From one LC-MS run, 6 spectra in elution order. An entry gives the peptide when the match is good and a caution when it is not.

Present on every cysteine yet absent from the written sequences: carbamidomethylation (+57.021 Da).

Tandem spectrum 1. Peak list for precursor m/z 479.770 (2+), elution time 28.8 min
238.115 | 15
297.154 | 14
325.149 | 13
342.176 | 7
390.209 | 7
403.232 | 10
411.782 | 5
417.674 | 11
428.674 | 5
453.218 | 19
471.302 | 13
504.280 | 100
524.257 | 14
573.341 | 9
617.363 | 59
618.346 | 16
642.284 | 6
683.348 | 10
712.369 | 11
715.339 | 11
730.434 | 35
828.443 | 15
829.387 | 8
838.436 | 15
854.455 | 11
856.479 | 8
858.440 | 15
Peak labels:
403.232  y3 +VER
504.280  y4 +T
617.363  y5 +I
342.176  b3 +NNI
325.149  b3-17
Rank 1: NNIITVER
Est. probability: 98%
Calculated mass: 957.5243 Da
Bonds covered: 3 of 7
Residues whose order the peaks leave open: N1-I3, V6-R8

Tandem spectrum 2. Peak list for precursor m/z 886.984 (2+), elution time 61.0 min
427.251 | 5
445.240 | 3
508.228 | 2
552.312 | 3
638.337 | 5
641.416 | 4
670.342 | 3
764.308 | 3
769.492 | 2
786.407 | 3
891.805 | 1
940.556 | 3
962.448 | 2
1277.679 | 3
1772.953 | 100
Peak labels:
641.416  y5
940.556  y8 +EGL
552.312  y9^2 +Y
638.337  y11^2 +GD
427.251  b4
670.342  b7 +AGD
962.448  b9 +YE
786.407  y14-17^2
1772.953  parent
Rank 1: ALLEAGDYEGLQRLPK
Est. probability: 90%
Calculated mass: 1771.9468 Da
Bonds covered: 6 of 15
Residues whose order the peaks leave open: A1-E4, G6-D7, G10-L11, Q12-K16

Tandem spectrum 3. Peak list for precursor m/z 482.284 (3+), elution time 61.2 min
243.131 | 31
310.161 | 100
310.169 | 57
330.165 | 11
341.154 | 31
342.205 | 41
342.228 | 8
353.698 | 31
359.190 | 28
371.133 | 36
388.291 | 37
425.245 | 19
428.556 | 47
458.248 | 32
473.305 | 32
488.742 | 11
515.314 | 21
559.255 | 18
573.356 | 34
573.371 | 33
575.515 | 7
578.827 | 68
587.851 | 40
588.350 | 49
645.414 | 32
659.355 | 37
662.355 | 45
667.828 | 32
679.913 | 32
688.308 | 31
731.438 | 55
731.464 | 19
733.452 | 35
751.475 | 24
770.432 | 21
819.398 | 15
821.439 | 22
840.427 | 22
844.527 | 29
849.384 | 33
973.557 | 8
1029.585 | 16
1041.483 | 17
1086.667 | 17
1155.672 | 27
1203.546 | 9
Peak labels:
573.371  y5
731.438  y7 +SA
844.527  y8 +L
973.557  y9 +E
1086.667  y10 +L
359.190  b4
1155.672  y11-18
578.827  y11-17^2
Rank 1: SAISLELSAALNKK
Est. probability: 90%
Calculated mass: 1443.8297 Da
Bonds covered: 5 of 13
Residues whose order the peaks leave open: S1-S4, S8-A9, A10-K14

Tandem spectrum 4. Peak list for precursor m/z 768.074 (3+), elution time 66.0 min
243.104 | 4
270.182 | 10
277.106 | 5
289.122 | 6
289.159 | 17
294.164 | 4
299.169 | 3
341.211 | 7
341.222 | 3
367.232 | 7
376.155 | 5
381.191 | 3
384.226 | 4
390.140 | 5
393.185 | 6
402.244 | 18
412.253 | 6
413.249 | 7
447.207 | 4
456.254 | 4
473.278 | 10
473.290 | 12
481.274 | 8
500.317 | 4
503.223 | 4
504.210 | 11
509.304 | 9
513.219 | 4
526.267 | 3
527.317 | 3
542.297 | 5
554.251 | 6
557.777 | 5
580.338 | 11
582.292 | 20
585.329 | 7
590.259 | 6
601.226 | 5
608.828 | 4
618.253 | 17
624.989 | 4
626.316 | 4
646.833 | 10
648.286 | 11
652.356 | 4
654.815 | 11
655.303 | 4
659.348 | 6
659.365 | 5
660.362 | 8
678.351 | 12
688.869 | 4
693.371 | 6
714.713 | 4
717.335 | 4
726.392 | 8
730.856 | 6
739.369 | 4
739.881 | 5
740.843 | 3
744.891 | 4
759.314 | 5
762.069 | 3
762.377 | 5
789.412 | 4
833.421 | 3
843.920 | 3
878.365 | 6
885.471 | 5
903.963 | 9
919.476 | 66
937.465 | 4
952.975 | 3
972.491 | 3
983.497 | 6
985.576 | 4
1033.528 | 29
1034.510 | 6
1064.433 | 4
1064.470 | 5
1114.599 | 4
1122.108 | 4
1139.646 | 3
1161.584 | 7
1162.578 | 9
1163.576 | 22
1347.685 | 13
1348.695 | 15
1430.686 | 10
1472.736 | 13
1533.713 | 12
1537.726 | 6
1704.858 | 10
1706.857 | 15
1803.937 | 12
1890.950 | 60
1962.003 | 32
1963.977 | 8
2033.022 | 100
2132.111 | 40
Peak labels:
381.191  y7^2
1163.576  y11
582.292  y11^2
1348.695  y13 +GK
1704.858  y16 +EVQ
1803.937  y17 +V
1890.950  y18 +S
1962.003  y19 +A
2033.022  y20 +A
678.351  y20^3
2132.111  y21 +V
270.182  b3 +GIV
341.222  b4 +A
412.253  b5 +A
1139.646  b12
843.920  y16-18^2
937.465  y18-17^2
972.491  y19-18^2
1114.599  y22-17^2
481.274  b6-18
580.338  b7-18
762.069  parent-18^3
413.249  internal-VQGK
Rank 1: GIVAASVEVQGKPFSAITDAEGR
Est. probability: 90%
Calculated mass: 2301.1965 Da
Bonds covered: 9 of 22
Residues whose order the peaks leave open: G1-I2, E8-Q10, G11-K12, P13-A16, I17-R23
Probably co-isolated: DIM(+15.99)QNPYWAINR, 2+, precursor 768.86. Ions: b3 376.155, y5 659.365, y8 1033.528, y9 1161.584

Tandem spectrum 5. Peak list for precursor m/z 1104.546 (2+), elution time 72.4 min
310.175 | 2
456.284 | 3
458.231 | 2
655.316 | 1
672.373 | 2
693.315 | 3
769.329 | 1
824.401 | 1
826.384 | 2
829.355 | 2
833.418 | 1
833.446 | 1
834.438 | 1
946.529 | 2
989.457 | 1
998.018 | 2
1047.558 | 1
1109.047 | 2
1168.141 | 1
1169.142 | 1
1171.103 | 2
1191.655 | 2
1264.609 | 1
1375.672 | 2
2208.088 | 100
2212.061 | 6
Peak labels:
310.175  y2 +YK
655.316  y5 +MVD
826.384  y7 +GN
989.457  y8 +Y
1375.672  y12
458.231  b4
833.446  b7 +VLY
946.529  b8 +L
1047.558  b9 +T
Rank 1: VDDKVLYLTATYGNMVDYK
Est. probability: 90%
Calculated mass: 2207.0820 Da
Bonds covered: 8 of 18
Residues whose order the peaks leave open: V1-K4, V5-Y7, A10-T11, G13-N14, M15-D17, Y18-K19

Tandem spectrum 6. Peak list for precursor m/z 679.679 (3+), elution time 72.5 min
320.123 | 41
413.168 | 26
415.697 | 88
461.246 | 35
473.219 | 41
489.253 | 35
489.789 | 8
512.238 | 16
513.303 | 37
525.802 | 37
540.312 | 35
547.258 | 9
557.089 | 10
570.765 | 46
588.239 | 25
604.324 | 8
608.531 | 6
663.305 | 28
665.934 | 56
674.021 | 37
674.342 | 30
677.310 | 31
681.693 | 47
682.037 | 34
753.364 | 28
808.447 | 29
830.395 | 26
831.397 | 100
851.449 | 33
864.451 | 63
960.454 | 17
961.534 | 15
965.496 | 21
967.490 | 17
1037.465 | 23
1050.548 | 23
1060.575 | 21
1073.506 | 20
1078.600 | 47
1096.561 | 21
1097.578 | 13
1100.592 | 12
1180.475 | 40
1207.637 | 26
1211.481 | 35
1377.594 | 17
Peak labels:
830.395  y8
415.697  y8^2
864.451  b8
965.496  b9 +T
1078.600  b10 +I
1207.637  b11 +E
604.324  b11^2
1060.575  b10-18
320.123  internal-FGD
413.168  internal-EPAD
512.238  internal-PADEV
Rank 1: GKFGDIVFTIEPADEVDGK
Est. probability: 60%
Next best: something else [40%]

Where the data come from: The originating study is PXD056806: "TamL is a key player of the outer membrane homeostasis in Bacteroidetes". The sample analysed here came from Flavobacterium johnsoniae. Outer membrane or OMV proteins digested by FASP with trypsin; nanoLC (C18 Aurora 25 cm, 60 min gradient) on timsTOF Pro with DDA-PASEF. Sample conditions: medium: CYE medium. The enzyme used for digestion was trypsin. Measured on timsTOF Pro.